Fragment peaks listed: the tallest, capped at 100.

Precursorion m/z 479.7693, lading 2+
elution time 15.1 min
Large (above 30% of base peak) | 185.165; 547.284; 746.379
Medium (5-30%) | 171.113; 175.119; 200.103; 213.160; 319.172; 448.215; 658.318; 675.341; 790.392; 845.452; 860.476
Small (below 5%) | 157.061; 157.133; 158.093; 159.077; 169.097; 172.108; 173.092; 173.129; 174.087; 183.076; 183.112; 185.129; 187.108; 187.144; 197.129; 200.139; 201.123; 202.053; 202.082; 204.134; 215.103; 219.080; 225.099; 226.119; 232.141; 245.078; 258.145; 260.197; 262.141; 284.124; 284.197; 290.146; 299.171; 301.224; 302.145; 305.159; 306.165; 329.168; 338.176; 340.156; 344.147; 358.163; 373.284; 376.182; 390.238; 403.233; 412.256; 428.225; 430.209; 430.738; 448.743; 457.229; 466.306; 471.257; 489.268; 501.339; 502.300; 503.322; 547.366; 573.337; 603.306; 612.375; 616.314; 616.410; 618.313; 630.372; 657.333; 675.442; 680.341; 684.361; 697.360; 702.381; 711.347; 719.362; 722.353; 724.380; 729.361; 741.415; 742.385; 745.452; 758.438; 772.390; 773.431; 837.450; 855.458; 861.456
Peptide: LVAQVESGR [firm]
Modified residues: none; Chemical formula: C40H71N13O14; Calculated monoisotopic mass: 957.5243 Da; Precursor error: -0.3 ppm; Backbone bonds with an ion: 8 of 8; Precursor neutral mass: 957.524 Da
Peak labels: y1-NH3 158.09, int(VA) 171.11, int(AQ-CO) 172.11, y1 175.12, a2 185.17, int(AQ) 200.10, b2 213.16, y2 232.14, b3 284.20, int(VAQ) 299.17, y3-NH3 302.15, y3 319.17, y6-H2O++ 329.17, y6++ 338.18, b4 412.26, y4-H2O 430.21, y4 448.22, prec-NH3++ 471.26, y5 547.28, y6-H2O 657.33, y6-NH3 658.32, y6 675.34, y7 746.38, y8 845.45

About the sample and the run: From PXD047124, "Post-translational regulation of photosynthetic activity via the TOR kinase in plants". Organism(s): Nicotiana benthamiana. Sample details: material: leaf; treatment: biotin labelling; time: 2 h; extract: streptavidin enrichment of biotinylated proteins. Proteolysis was carried out with trypsin. The fragmentation method was HCD, and the measurements were made on Q Exactive.